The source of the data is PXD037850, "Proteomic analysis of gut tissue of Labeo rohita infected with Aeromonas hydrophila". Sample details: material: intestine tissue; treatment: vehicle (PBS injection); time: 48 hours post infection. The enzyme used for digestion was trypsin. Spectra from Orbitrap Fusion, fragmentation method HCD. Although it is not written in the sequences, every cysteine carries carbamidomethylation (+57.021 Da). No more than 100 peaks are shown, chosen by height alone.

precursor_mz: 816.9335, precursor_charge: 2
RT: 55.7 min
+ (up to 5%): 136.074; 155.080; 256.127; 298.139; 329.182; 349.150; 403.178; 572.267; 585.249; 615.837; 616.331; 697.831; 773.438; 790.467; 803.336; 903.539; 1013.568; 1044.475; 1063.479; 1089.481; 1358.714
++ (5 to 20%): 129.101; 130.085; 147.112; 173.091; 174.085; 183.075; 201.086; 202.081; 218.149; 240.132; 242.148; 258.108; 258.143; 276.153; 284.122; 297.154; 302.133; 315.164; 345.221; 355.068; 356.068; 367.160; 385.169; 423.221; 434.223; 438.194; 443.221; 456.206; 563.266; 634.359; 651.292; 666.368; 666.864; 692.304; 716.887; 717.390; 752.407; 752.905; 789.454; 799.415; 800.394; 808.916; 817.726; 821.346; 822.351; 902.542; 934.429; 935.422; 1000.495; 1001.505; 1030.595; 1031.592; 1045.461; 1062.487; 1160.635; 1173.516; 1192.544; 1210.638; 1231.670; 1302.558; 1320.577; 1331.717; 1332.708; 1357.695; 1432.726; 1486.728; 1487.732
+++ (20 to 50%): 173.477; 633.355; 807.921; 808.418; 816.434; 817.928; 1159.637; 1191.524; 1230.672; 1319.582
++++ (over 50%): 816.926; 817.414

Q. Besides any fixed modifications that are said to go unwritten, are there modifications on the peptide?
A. None to report.

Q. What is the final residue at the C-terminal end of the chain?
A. Lysine [K].

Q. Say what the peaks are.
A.
147.112	y1
276.153	y2
423.221	y3
633.355	y5
789.454	y6
902.542	y7
1030.595	y8
1159.637	y9
1230.672	y10
615.837	y10 2+
1331.717	y11
666.368	y11 2+
716.887	y12 2+
752.407	y13 2+
201.086	b2
302.133	b3
403.178	b4
1000.495	b9
1210.638	b11
1357.695	b12
1486.728	b13
129.101	y1-H2O
130.085	y1-NH3
258.143	y2-H2O
616.331	y5-NH3
1013.568	y8-NH3
183.075	b2-H2O
284.122	b3-H2O
385.169	b4-H2O
456.206	b5-H2O
585.249	b6-H2O
173.091	a2
807.921	p-H2O 2+
816.926	p 2+
242.148	int QL
258.108	int EQ
634.359	y5 13C
717.390	y12 2+ 13C
752.905	y13 2+ 13C
808.418	p-H2O 2+ 13C
808.916	p-H2O 2+ 13C2
903.539	y7 13C
1001.505	b9 13C
1031.592	y8 13C
1160.635	y9 13C
1231.670	y10 13C
1487.732	b13 13C

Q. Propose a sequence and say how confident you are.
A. EATTAEQLRPLFEK
ID confidence: very high
Probable co-eluting peptide: NSLQEQLEEESEAK/2 at m/z 817.38, with b2 202.081, y2 218.149, b3 315.164, y4 434.223, b4 443.221, y5 563.266, y6 692.304, y7 821.346, y8 934.429, y9 1062.487, y10 1191.524, y11 1319.582